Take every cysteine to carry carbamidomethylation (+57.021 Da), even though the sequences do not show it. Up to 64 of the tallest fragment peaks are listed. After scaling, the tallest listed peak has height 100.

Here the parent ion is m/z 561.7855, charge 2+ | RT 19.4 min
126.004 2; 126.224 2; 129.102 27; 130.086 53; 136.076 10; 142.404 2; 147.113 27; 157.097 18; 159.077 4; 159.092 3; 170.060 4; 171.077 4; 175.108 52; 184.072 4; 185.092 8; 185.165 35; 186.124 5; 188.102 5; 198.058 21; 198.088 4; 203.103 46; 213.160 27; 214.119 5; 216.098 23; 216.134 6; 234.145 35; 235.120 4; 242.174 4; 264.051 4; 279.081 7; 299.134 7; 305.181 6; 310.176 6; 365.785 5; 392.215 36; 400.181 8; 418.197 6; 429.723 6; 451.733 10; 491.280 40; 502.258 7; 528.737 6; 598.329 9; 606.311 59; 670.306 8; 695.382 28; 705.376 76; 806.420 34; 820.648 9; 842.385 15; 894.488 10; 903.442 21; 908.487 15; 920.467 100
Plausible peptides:
#1 TTNTVDVSASK (secure)
Mods: none; Molecular formula: C45H79N13O20; Precursor mass error: +0.0 ppm; Matched intensity: 71%; Bonds covered: 9 of 10; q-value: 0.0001; From protein: MSP7-like protein (PF3D7_1334600, C0H5F3); Protein positions: 124-134; Taxon: Plasmodium falciparum; Neutral mass: 1121.556 Da
Peak labels:
mz,ion
129.102,y1-H2O
130.086,y1-NH3
147.113,y1
159.077,int. SA
175.108,a2
185.092,b2-H2O
188.102,int. TN-CO
198.088,int. TN-H2O
203.103,b2
216.098,int. TN
216.134,y2-H2O
234.145,y2
299.134,b3-H2O
305.181,y3
392.215,y4
400.181,b4-H2O
418.197,b4
451.733,y9-H2O²⁺
491.280,y5
502.258,y10-H2O²⁺
606.311,y6
705.376,y7
806.420,y8
903.442,y9-NH3
920.467,y9

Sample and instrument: Organism of origin: Plasmodium falciparum 3D7. The sample: strain: 3D7; material: schizont-stage parasites (saponin-lysed infected erythrocytes); treatment: vehicle (DMSO); time: 11 hours labelling, 34 to 45 hours post-invasion; medium: RPMI 1640 with Albumax II; extract: YnMyr-labelled proteins, neutravidin enriched. enzyme=trypsin. For these measurements the instrument was Q Exactive.